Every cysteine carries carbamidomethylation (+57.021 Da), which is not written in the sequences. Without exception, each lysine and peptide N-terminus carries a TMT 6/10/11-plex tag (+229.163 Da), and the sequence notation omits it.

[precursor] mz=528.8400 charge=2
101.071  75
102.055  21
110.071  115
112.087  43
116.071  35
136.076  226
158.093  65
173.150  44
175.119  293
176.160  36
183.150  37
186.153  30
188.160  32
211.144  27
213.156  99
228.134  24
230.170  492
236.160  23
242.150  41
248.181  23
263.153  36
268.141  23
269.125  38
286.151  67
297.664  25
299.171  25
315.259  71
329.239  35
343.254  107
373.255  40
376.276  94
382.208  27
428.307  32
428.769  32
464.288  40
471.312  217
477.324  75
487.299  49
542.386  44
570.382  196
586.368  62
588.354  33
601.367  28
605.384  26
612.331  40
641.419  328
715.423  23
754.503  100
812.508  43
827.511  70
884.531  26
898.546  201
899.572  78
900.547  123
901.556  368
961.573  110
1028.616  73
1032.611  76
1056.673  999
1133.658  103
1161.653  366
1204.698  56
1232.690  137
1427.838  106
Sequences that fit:
#1 LQVALQR - very strong
PTMs: only the fixed ones | Chemical formula: C44[13C]4H86N13[15N]O12 | Theoretical neutral mass: 1055.6654 Da | Protein: E3 ubiquitin-protein ligase TRIM22 (TRIM22, Q8IYM9) | Neutral mass: 1055.665 Da | Order not fixed by the main ion series: none
Ions assigned:
y(1)	175.119
y(4)	487.299
y(5)	586.368
b(1)	343.254
b(2)	471.312
b(3)	570.382
b(4)	641.419
b(5)	754.503
y(1)-NH3	158.093
y(2)-NH3	286.151
a(1)	315.259
a(3)	542.386
prec	1056.673
internal-QVA	299.171
Q immonium	101.071
R-NH3 immonium	112.087
whole tag	230.170

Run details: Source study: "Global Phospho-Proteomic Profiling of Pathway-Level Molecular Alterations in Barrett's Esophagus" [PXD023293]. The biological material was derived from Homo sapiens. Sample details: material: esophageal biopsy; multiplexed: Barrett's esophagus, paired adjacent normal and non-Barrett's control biopsies. enzyme=trypsin. Spectra were acquired on Q Exactive HF-X. Fragment peaks have been charge-reduced to 1+ wherever their charge could be determined.